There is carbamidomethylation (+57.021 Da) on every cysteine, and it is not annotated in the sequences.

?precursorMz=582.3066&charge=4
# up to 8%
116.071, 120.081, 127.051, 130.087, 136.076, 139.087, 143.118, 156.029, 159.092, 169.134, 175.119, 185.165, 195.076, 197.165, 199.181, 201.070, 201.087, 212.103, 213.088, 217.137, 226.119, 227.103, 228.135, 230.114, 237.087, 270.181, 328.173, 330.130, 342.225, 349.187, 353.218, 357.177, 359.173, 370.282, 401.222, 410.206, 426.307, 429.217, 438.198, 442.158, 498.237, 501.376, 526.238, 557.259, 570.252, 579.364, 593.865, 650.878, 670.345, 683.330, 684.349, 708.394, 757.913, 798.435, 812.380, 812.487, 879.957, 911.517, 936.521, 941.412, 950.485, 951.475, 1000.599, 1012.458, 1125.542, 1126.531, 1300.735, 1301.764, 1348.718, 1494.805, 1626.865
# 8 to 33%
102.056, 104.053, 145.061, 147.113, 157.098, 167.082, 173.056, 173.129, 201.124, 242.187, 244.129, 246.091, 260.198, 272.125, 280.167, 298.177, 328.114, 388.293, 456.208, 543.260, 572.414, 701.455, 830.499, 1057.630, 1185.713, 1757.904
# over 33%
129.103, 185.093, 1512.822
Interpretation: DGVPSIMNPDDKGGLEEALKLK (confidence 99%)
Mods: none | Precursor mass error: +3.7 ppm | Explained intensity: 62% | Bond coverage: 18 of 21 | Protein match: Electron transfer flavoprotein subunit beta (etfB, A0A0B7GYW9)
Peak assignments:
imm. E 102.056
imm. M 104.053
y1-H2O 129.103
y1-NH3 130.087
a2 145.061
y1 147.113
b2 173.056
internal GGL 228.135
y2-H2O 242.187
a3 244.129
y2 260.198
b3 272.125
internal PSI-H2O 280.167
internal PSI 298.177
internal PDD 328.114
internal EEA 330.130
y6-H2O^2+ 342.225
y10^3+ 353.218
internal GGLE 357.177
internal IMN 359.173
y3-H2O 370.282
y3 388.293
internal ALKL 426.307
internal PSIM 429.217
b5-H2O 438.198
internal NPDD 442.158
b5 456.208
y4 501.376
internal PSIMN 543.260
internal PDDKGG 570.252
y5 572.414
y12^2+ 650.878
y6 701.455
y13^2+ 708.394
y7-H2O 812.487
y7 830.499
y9 1000.599
y10 1057.630
y11 1185.713
y12 1300.735
y14-H2O 1494.805
y14 1512.822
y15 1626.865
y16 1757.904

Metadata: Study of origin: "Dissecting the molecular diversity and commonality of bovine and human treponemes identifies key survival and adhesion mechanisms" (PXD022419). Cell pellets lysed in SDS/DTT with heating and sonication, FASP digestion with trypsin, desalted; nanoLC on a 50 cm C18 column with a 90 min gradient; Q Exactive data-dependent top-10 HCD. Conditions of this sample: material: cell pellet. Cleavage enzyme: trypsin. Mass spectrometer used: Q Exactive.